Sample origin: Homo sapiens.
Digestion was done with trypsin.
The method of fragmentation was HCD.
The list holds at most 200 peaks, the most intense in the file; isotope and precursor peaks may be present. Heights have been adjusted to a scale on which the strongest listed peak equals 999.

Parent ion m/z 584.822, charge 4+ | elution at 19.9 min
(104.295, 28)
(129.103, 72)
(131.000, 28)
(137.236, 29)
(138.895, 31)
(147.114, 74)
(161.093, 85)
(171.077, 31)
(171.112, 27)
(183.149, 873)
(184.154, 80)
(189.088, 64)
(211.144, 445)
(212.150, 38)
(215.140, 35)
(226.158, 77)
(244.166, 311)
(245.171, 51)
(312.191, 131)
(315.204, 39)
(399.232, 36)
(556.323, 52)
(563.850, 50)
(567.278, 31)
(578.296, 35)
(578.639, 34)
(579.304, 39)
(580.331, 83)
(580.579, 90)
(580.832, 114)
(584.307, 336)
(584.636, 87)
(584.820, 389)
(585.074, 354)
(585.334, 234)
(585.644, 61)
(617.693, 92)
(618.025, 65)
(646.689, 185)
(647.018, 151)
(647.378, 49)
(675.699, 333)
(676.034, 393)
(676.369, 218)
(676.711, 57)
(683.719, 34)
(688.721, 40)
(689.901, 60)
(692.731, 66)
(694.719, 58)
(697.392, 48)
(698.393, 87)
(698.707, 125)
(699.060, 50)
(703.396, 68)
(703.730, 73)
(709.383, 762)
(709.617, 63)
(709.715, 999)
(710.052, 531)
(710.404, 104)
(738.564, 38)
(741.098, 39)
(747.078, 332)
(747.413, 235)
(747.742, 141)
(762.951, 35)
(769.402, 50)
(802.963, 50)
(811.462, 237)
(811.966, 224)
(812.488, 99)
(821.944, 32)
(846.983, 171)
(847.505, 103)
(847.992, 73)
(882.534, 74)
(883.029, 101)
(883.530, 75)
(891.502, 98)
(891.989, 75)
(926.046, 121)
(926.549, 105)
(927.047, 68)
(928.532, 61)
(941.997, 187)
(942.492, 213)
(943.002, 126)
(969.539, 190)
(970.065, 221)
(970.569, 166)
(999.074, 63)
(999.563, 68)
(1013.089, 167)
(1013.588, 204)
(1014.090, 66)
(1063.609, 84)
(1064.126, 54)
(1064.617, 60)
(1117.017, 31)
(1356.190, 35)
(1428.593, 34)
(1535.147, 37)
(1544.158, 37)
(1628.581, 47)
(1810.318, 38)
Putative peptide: PLTSSSAAPQRPISTQRTAAAPK (prob. 90%)
Modified residues: none
Intensity explained: 59%
From protein: Microtubule-associated protein RP/EB family member 1 (MAPRE1, Q15691)
Position in protein: 152-174
Protein's organism: Homo sapiens
Measured neutral mass: 2335.259 Da
Residues the ladder does not order: S5-A7, P9-A20
Marked peaks:
y21+++ iso1: 709.72
a2+: 183.15
y21+++: 709.38
y21+++ iso2: 710.05
b2+: 211.14
y20+++ iso1: 676.03
precursor++++: 584.82
precursor++++ iso1: 585.07
y20+++: 675.70
y22+++: 747.08
y2+: 244.17
y15++: 811.46
y22+++ iso1: 747.41
y15++ iso1: 811.97
y20+++ iso2: 676.37
y19++: 969.54
y19+++: 646.69
y16++: 846.98
y19+++ iso1: 647.02
y22+++ iso2: 747.74
b3+: 312.19
internal TS-CO: 161.09
a2+ iso1: 184.15
y2-H2O+: 226.16
y1+: 147.11
y1-H2O+: 129.10
internal TS: 189.09
y13-H2O++: 689.90
y2+ iso1: 245.17
y7-NH3+: 697.39
y3+: 315.20
b2+ iso1: 212.15
internal LT: 215.14
internal TS-H2O: 171.08